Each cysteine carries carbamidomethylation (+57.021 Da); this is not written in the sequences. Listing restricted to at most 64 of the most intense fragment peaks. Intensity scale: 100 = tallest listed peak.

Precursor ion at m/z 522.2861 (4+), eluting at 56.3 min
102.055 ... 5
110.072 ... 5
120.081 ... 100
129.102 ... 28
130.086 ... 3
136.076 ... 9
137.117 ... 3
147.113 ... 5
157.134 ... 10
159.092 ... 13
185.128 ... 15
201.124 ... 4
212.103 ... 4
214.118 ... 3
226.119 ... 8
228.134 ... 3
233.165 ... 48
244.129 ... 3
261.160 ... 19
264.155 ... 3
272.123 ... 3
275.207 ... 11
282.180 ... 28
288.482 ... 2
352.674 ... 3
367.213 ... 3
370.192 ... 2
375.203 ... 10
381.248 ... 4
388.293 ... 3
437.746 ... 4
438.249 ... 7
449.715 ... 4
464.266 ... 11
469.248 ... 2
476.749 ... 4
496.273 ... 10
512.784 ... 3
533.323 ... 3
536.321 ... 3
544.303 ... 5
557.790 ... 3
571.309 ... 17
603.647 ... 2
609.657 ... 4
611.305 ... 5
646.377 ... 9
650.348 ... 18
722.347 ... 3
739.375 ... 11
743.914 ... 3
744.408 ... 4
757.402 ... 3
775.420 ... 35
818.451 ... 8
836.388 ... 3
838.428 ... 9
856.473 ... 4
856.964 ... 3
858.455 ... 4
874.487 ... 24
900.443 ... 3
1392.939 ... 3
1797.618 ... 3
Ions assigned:
y1 +K 147.11
y2 +K 275.21
y3 +I 388.29
y5 +EE 646.38
y6 +E 775.42
y7 +V 874.49
y7²⁺ 437.75
y9²⁺ +NV 544.30
y13²⁺ 743.91
y13³⁺ 496.27
y15²⁺ +PQ 856.47
y15³⁺ 571.31
b2 +FL 261.16
b3 +N 375.20
y1-H2O 129.10
y1-NH3 130.09
y6-H2O 757.40
a2 233.17
NP internal 212.10
VN internal 214.12
PQ internal 226.12
LN internal 228.13
KD internal 244.13
DGV internal 272.12
immonium E 102.06
immonium F 120.08
Candidate peptides: {"FLNPQKDGVNVVEEEIKK": 0.99}
Calculated monoisotopic mass: 2085.1106 Da; Explained intensity: 62%; Measured neutral mass: 2085.115 Da; Residues whose order the peaks leave open: F1-L2, P4-Q5, K6-V9, N10-V11

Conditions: The sample is from Homo sapiens. Peptides were generated by digestion with trypsin. Frag. method: HCD.